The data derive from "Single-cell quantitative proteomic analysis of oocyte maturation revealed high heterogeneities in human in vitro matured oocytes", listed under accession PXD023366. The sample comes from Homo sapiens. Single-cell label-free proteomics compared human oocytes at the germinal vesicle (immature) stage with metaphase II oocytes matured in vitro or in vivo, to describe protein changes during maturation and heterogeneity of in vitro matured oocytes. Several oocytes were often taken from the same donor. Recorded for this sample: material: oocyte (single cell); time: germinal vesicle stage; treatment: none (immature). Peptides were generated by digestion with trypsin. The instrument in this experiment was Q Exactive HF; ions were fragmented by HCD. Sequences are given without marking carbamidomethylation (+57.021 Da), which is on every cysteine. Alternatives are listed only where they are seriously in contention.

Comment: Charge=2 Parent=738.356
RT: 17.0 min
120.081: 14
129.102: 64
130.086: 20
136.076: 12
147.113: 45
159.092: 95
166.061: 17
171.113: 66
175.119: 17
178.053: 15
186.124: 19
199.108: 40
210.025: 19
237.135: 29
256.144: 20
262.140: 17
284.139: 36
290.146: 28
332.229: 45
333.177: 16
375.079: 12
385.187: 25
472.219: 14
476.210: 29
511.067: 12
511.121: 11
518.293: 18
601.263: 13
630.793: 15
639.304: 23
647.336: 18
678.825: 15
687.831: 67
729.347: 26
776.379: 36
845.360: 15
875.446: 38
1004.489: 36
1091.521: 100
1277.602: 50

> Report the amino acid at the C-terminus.
The residue is lysine (K).

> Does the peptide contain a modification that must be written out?
Nope.

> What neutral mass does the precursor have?
By the relation M = (m/z − 1.00728) × 2, M is 1474.697 Da.

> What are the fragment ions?
1091.521 y10
159.092 Imm-W
687.831 y12^2+
171.113 a2
129.102 y1-H2O
1277.602 y11
332.229 y3
147.113 y1
199.108 b2
875.446 y8
776.379 y7
284.139 internal PW
1004.489 y9
729.347 prec-H2O^2+
385.187 b3
639.304 y11^2+
130.086 y1-NH3
256.144 internal PW-CO
186.124 internal GK
647.336 y6
518.293 y5
630.793 y11-NH3^2+
678.825 y12-H2O^2+
472.219 b4
601.263 b5

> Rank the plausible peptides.
1. TPWSEVEEADGKK (prob. 0.99)